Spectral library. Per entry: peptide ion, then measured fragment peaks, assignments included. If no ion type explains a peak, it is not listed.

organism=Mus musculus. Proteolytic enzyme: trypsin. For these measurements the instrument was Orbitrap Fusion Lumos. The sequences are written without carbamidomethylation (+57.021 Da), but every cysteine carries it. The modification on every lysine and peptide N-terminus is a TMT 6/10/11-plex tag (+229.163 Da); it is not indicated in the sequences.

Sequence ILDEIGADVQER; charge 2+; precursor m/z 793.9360
158.093	11	y1-NH3
175.119	60	y1
228.135	8	VQ internal
229.119	4	LD internal
230.171	100	cleaved tag
240.099	7	QE-H2O internal
244.093	9	GAD internal
245.077	4	DE internal
258.110	6	QE internal
287.136	8	y2-NH3
304.163	5	y2
315.260	34	a1
343.162	5	DVQ internal
343.255	24	b1
357.177	4	VQE internal
358.162	6	LDE internal
415.194	9	y3-NH3
432.221	4	y3
456.339	12	b2
531.290	63	y4
571.367	39	b3
629.288	4	y5-NH3
700.409	34	b4
717.350	4	y6
774.377	10	y7
813.493	7	b5
870.514	8	b6
887.460	11	y8
913.557	4	a7
941.548	5	b7
1016.502	27	y9
1056.578	27	b8
1131.530	9	y10
1244.612	12	y11
Probability correct: 0.99